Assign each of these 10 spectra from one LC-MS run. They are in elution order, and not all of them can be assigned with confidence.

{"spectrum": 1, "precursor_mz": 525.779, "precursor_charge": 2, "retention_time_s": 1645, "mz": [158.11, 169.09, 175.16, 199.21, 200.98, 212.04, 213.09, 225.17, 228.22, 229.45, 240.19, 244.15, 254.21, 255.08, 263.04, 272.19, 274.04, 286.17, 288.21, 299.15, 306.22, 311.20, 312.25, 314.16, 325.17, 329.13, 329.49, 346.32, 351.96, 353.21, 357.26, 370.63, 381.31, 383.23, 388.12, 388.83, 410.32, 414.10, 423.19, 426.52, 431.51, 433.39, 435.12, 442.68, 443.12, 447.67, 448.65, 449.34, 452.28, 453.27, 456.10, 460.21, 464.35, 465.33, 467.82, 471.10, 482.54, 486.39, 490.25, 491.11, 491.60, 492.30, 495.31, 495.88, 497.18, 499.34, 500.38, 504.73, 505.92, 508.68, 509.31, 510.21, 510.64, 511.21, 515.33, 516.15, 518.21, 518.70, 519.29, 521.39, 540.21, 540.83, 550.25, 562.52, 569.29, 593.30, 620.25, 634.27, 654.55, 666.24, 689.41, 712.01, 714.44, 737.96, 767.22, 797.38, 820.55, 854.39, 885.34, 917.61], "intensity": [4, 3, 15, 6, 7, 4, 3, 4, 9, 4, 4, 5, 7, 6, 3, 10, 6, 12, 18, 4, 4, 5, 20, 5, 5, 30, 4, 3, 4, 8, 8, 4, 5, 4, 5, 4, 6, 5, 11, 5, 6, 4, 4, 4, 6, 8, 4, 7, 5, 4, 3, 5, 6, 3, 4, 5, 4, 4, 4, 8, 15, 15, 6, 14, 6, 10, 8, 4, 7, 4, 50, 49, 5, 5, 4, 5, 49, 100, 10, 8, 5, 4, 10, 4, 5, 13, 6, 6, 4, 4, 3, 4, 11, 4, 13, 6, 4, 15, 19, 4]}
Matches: unassigned

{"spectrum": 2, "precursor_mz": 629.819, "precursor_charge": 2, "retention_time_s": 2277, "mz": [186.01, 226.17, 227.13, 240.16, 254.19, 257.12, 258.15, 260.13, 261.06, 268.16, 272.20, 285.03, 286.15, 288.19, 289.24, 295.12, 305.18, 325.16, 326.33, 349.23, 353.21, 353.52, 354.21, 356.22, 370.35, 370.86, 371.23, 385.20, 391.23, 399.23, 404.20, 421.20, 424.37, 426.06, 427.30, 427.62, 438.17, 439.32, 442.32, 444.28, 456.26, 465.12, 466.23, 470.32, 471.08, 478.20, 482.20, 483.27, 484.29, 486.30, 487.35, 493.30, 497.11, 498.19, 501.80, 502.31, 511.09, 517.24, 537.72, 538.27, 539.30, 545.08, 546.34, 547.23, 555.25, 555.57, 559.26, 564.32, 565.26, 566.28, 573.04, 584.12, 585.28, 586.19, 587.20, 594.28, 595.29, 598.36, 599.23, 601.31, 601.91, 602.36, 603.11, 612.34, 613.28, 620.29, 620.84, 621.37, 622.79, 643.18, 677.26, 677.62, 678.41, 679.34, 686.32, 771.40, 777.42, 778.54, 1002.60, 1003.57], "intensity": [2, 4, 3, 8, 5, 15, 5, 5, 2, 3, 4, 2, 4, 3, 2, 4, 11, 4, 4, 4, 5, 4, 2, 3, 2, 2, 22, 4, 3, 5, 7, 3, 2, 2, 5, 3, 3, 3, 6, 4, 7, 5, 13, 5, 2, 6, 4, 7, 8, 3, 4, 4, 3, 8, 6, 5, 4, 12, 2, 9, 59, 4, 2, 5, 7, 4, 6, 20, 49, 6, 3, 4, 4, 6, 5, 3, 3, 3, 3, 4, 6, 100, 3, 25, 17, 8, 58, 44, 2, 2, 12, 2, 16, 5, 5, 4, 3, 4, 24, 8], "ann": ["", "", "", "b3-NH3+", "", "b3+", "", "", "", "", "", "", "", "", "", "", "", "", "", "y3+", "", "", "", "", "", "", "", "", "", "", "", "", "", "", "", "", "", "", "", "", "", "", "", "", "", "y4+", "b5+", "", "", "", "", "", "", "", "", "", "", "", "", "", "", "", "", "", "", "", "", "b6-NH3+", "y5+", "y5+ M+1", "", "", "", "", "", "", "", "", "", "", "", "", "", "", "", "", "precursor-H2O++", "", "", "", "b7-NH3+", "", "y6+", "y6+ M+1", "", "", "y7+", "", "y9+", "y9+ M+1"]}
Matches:
1) QGAPQVISESSR [high]
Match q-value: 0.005

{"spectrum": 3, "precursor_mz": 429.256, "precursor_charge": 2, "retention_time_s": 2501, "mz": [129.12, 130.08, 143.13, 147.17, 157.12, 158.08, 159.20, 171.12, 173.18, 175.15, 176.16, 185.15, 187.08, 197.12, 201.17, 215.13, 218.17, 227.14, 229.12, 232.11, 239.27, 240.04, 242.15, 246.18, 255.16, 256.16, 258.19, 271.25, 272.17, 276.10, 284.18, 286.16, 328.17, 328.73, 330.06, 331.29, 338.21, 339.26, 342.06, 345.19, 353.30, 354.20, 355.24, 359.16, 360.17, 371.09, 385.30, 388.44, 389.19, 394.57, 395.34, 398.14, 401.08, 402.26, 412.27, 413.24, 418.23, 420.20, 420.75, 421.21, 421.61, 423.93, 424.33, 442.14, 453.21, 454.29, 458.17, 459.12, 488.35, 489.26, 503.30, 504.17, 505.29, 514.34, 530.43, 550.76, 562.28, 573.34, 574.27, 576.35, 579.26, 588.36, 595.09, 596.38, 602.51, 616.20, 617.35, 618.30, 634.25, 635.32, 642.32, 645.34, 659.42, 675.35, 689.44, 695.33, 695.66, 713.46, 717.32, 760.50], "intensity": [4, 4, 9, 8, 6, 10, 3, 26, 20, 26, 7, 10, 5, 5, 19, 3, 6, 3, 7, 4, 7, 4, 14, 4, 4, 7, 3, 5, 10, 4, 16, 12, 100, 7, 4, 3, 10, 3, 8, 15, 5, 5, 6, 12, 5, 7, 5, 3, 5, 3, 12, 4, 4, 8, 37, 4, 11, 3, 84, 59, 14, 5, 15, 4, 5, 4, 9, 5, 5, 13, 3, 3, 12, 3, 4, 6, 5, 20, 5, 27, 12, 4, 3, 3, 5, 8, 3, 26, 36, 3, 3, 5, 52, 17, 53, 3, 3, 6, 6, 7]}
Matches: unidentified

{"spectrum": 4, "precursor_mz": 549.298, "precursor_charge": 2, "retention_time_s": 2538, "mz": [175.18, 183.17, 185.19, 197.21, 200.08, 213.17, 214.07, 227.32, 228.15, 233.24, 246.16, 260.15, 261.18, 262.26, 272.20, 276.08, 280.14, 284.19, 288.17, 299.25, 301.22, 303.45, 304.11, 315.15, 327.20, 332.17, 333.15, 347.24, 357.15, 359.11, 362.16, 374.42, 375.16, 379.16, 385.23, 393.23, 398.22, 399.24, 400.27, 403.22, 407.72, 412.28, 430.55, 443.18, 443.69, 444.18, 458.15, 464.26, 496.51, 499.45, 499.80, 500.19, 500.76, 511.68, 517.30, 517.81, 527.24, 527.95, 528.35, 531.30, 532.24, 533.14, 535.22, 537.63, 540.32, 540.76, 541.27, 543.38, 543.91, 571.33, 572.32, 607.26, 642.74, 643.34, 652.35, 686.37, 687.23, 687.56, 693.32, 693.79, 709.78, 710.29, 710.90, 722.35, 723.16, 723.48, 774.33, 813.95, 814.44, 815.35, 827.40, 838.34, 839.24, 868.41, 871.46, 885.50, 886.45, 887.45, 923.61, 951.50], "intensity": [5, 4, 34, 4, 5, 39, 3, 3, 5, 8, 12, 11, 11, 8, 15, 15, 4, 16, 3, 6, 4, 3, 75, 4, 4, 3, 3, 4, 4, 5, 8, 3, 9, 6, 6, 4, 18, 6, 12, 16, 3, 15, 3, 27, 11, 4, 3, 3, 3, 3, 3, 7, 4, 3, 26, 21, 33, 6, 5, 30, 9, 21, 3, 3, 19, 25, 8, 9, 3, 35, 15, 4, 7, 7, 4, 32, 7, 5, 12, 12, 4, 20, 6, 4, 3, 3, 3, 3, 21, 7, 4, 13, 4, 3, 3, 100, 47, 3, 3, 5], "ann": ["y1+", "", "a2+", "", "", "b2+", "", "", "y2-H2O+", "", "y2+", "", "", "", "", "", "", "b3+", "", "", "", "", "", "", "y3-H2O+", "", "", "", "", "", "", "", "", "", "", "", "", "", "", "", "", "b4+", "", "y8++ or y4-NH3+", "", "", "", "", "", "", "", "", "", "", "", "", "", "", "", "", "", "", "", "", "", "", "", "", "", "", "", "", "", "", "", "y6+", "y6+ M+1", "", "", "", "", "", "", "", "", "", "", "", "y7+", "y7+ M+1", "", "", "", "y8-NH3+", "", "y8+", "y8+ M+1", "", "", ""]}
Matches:
1) LVAQEPDVAR [moderate]

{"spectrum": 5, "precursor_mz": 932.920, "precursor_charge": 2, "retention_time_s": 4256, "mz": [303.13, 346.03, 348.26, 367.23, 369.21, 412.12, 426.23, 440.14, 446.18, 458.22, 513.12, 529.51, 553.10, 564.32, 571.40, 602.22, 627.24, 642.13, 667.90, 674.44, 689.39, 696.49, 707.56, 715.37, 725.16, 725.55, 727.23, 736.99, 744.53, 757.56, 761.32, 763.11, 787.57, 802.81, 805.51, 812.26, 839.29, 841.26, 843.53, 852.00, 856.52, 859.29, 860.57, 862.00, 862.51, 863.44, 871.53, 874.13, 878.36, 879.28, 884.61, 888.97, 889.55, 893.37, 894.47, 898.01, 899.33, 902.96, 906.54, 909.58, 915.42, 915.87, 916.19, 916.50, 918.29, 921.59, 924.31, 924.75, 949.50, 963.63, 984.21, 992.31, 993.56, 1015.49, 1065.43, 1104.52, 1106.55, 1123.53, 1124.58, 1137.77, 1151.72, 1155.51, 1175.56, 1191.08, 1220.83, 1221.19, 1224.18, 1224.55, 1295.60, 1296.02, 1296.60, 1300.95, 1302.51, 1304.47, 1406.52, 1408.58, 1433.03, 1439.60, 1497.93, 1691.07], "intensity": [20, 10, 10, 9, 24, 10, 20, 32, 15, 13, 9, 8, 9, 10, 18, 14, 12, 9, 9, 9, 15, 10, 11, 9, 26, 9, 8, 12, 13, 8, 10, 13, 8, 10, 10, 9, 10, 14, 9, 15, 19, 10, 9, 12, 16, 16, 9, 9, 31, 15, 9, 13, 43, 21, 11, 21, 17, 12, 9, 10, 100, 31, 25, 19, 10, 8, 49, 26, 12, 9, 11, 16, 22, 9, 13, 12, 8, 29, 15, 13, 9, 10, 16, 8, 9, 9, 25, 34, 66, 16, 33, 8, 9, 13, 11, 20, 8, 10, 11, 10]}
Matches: no peptide assigned

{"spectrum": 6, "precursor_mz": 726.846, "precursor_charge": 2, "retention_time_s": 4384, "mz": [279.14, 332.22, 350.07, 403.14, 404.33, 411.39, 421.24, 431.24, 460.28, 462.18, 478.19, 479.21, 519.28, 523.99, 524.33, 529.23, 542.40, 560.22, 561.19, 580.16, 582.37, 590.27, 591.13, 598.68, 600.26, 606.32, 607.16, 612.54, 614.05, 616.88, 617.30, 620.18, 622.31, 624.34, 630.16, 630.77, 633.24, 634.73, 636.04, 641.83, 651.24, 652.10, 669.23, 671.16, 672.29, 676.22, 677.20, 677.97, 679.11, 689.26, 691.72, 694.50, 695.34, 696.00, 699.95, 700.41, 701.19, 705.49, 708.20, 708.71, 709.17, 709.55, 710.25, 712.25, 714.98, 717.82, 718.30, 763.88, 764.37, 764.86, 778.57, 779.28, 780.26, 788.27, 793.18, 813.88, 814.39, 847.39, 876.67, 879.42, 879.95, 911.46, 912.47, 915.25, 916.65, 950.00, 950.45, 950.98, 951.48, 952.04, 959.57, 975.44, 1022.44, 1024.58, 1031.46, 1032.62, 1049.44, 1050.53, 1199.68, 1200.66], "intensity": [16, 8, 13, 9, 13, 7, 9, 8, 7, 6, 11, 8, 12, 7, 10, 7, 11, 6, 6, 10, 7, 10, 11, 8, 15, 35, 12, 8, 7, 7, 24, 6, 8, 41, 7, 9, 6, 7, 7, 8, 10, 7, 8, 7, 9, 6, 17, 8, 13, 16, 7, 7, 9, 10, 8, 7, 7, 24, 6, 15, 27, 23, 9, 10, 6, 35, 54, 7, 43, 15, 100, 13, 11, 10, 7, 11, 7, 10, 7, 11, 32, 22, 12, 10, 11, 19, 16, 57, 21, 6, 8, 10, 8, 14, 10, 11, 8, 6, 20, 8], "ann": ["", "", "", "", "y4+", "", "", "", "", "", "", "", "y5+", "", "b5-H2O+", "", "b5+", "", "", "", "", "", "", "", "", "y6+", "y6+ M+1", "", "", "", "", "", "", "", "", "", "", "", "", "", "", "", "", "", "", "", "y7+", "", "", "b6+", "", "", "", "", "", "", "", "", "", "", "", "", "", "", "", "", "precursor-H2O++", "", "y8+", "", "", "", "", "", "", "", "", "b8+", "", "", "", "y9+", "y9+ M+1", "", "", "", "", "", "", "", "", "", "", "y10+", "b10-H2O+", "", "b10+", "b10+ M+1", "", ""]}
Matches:
1) EVEALFSASDSAAR [very high]
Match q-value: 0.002

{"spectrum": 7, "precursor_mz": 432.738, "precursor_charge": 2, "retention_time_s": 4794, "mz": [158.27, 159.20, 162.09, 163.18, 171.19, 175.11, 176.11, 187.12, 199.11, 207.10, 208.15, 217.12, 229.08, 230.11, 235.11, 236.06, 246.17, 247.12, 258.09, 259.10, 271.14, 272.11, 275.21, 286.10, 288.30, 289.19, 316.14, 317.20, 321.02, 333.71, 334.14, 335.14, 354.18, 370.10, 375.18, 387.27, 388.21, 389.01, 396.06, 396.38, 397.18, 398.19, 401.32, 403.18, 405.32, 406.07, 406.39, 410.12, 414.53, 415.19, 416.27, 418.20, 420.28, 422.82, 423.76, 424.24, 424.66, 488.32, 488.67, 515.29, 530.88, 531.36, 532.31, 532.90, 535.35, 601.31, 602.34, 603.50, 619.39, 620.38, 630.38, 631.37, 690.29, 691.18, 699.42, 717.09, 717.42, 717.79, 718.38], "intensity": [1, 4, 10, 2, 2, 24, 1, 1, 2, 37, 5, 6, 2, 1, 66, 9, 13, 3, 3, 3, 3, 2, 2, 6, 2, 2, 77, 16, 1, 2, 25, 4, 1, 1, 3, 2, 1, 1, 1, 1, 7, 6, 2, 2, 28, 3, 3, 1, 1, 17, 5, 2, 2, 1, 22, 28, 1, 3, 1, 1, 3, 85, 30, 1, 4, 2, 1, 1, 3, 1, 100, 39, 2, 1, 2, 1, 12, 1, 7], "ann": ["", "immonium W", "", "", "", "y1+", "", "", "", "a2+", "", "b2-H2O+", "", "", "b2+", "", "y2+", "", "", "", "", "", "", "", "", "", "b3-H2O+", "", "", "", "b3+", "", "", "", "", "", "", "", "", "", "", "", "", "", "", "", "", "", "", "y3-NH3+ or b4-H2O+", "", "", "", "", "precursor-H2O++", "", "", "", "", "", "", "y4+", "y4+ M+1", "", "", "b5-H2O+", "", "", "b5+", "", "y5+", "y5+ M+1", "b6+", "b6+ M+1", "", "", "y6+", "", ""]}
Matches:
1) FSVVWAR [moderate]

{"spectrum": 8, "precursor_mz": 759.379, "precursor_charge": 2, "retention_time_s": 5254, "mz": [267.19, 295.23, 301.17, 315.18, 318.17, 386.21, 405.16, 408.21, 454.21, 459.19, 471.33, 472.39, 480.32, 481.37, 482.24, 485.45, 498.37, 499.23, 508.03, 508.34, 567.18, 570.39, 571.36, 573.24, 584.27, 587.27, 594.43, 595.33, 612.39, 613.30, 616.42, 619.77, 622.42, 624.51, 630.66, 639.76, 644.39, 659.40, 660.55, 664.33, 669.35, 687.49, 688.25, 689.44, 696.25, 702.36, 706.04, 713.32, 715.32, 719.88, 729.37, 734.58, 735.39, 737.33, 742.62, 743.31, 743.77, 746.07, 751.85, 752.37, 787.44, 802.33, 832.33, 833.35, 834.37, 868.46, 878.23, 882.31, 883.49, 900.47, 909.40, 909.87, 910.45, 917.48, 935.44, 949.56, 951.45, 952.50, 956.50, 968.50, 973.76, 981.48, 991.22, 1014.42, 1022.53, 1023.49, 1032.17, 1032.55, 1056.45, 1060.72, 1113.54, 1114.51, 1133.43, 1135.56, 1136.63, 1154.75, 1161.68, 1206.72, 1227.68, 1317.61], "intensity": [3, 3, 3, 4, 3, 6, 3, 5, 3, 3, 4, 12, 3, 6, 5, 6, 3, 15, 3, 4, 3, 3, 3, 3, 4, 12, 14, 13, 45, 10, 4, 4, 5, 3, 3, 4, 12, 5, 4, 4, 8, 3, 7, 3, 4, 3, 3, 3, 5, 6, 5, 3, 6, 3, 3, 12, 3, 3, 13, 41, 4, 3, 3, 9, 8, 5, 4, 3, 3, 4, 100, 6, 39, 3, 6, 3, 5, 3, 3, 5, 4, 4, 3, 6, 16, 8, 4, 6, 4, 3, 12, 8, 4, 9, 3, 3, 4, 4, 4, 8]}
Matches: unidentified

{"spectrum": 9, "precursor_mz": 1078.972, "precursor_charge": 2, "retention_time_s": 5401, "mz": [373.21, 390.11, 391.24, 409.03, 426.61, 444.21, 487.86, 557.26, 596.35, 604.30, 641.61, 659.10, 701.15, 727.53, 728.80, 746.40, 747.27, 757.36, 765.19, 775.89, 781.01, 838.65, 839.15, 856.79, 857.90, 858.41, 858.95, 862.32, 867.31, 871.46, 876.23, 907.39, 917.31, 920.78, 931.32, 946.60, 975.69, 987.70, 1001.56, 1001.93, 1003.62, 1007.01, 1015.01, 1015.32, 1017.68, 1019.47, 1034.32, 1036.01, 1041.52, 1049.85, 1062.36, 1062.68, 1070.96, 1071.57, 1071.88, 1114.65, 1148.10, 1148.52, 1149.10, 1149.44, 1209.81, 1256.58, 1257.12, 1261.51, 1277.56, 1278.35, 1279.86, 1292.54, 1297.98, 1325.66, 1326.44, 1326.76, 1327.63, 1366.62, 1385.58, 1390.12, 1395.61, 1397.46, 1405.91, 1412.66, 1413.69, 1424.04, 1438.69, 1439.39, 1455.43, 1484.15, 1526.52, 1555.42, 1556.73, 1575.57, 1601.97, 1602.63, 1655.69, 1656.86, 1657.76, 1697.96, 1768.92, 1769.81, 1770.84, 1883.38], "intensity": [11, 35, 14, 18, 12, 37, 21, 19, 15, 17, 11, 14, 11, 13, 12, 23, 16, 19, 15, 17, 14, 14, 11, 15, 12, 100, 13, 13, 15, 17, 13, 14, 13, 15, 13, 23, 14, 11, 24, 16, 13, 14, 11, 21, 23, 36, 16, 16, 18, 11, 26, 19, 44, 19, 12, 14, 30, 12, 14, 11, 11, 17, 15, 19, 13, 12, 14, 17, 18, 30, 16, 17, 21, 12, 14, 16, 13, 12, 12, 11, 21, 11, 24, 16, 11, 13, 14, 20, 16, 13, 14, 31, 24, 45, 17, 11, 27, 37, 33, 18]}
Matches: no peptide assigned

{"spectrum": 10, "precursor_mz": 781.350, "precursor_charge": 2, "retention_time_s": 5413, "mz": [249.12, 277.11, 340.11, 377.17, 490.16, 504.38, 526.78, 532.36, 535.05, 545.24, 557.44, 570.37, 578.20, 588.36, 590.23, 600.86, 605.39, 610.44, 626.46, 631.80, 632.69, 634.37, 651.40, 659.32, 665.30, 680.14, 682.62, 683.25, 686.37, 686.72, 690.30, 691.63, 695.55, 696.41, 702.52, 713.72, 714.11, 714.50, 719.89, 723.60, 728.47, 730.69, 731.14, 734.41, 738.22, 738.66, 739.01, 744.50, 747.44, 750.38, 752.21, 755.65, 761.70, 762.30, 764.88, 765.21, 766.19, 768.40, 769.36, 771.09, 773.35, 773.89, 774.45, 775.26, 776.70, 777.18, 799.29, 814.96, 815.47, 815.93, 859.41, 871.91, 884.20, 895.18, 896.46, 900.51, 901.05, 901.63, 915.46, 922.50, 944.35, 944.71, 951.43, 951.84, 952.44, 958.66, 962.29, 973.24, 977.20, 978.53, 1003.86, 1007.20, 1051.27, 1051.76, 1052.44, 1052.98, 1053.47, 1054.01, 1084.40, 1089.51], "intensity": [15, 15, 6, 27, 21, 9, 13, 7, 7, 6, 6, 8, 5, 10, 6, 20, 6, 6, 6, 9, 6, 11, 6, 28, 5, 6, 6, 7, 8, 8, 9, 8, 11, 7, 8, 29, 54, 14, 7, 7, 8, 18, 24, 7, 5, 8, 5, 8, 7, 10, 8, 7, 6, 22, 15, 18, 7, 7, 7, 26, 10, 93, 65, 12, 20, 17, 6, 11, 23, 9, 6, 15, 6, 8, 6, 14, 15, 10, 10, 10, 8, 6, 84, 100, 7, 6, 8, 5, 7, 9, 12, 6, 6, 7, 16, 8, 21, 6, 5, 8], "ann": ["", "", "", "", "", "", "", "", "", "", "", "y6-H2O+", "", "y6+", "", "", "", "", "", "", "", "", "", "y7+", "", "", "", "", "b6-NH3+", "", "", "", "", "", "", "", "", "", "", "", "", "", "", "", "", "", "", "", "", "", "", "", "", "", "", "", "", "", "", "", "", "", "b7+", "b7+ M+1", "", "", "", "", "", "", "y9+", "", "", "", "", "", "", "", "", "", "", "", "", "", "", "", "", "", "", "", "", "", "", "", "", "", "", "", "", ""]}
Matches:
1) GEEC(+57.02)RAAEAAAAEAR [low]

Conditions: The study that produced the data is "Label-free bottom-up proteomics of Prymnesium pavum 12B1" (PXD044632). Sample source (organism): Prymnesium parvum. Sample details: strain: 12B1; material: lyophilized cell pellet; extract: tryptic peptides (urea/SDS lysate). The peptides result from digestion with trypsin. The measurements used Orbitrap Fusion as the mass spectrometer and CID for fragmentation. The fragment scans are low resolution (about ±0.5 m/z).